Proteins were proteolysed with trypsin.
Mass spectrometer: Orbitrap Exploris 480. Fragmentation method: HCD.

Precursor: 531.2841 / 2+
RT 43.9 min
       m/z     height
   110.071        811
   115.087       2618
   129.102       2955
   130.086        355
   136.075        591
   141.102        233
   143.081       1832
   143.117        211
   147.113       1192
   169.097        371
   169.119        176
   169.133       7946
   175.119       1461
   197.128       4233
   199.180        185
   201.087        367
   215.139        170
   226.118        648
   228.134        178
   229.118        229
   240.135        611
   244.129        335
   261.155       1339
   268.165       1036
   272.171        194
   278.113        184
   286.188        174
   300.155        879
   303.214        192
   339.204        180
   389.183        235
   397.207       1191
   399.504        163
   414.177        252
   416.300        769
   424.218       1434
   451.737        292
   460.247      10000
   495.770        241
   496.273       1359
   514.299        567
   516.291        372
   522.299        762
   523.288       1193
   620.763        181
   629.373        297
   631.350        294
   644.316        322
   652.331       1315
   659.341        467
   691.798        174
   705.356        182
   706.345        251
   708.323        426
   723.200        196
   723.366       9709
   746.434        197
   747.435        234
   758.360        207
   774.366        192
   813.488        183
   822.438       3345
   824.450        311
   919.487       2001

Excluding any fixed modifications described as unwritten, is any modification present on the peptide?
No, there is none to report.

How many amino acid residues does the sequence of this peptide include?
Residues: 10.

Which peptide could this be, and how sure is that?
AAPVAEVYNK 99%

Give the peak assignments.
mz,ion
115.087,a2
129.102,y1-H2O
130.086,y1-NH3
136.075,immonium Y
141.102,internal AP-CO
143.081,b2
147.113,y1
169.097,internal AP
169.133,internal PV-CO
197.128,internal PV
201.087,internal AE
229.118,internal EV
240.135,b3
244.129,y2-NH3
261.155,y2
268.165,internal APV
278.113,internal YN
300.155,internal VAE
339.204,b4
397.207,internal PVAE
424.218,y3
451.737,y8-NH3++
460.247,y8++
495.770,y9++
496.273,internal PVAEV
523.288,y4
652.331,y5
659.341,internal PVAEVY
705.356,y6-H2O
706.345,y6-NH3
723.366,y6
822.438,y7
919.487,y8

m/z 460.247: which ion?
m/z 460.247 is due to y8++, that is, the last 8 residues (PVAEVYNK), charge 2+.

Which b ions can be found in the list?
b2, b3 and b4.